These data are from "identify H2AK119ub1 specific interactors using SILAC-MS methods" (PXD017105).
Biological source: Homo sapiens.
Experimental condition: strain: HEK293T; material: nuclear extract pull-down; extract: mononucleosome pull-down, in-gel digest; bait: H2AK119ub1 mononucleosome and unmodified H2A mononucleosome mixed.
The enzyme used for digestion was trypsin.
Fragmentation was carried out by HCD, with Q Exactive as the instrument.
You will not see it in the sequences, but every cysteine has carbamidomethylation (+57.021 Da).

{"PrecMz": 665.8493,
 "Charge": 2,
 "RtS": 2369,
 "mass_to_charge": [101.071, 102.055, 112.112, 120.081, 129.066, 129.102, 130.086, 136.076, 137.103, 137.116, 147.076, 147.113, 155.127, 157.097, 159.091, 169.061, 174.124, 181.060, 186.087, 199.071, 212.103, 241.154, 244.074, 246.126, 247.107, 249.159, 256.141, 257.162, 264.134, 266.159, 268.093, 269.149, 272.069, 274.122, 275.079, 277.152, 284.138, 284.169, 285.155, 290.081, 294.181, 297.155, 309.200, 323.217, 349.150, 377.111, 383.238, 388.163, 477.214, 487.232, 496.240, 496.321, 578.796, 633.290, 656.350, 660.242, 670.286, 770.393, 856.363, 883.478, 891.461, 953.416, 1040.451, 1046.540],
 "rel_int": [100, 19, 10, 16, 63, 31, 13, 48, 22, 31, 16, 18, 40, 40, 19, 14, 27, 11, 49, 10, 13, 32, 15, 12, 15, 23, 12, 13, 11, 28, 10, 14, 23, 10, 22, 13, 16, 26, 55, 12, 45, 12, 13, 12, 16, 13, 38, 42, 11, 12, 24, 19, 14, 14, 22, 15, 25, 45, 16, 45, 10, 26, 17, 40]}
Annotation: 101.071 -> imm. Q | 285.155 -> b3 | 136.076 -> imm. Y | 770.393 -> y6 | 883.478 -> y7 | 388.163 -> internal LNC | 1046.540 -> y8 | 155.127 -> y1 | 157.097 -> b2 | 383.238 -> y3 | 137.116 -> y1-H2O | 129.102 -> a2 | 266.159 -> y2-H2O | 284.169 -> y2 | 656.350 -> y5 | 496.321 -> y4 | 102.055 -> imm. E | 349.150 -> internal GQY | 578.796 -> y9-H2O++ | 257.162 -> a3 | 487.232 -> internal NCIV
ID: VGQYLNCIVEK(+8)
Match confidence: 99%
Elemental formula: C52[13C]6H95N13[15N]2O18S
Monoisotopic mass: 1329.6842 Da
Share of listed intensity explained: 48%
Backbone bonds with an ion: 9 of 10
Neutral mass: 1329.684 Da
Order not fixed by the main ion series: V1-G2